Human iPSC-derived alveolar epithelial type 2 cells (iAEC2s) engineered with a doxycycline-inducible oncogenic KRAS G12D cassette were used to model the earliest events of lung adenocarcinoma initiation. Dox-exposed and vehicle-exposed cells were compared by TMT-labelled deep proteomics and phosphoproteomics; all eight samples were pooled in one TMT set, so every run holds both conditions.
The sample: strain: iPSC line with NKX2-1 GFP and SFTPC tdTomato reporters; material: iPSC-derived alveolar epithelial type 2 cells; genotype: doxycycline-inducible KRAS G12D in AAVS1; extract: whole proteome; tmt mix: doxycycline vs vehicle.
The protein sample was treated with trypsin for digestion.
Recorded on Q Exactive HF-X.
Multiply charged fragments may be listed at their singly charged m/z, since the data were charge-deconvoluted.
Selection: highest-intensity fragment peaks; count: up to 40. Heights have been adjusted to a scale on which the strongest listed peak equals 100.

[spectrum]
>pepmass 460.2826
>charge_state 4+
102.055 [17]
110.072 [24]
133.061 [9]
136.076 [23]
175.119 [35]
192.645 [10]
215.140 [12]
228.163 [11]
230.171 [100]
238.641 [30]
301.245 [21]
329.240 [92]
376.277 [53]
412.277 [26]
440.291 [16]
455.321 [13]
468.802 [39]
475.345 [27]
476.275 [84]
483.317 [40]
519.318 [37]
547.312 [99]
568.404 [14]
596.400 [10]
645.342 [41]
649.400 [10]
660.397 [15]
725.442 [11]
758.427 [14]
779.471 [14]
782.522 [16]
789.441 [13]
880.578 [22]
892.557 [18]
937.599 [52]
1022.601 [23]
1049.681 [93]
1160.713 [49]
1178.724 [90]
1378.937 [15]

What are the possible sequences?
(+229.16)-VM(+15.99)ALELGPHK(+229.16)IR (prob. 99%)

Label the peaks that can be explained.
102.055,imm E
110.072,imm H
175.119,y1
230.171,whole tag
301.245,a1
329.240,b1
412.277,b2-CH4SO
440.291,y5 2+
468.802,y6 2+
476.275,b2
483.317,b3-CH4SO
519.318,a3
547.312,b3
596.400,b4-CH4SO
649.400,int. GPHK(+229.16)
660.397,b4
725.442,b5-CH4SO
782.522,y4
789.441,b5
1049.681,y7
1160.713,y8-H2O
1178.724,y8

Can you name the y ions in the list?
y1, y4, y5, y6, y7 and y8.

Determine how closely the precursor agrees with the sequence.
Theoretical m/z 460.2826; mass error 0.0 ppm.

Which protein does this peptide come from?
L-xylulose reductase (DCXR, Q7Z4W1), residues 162 to 173.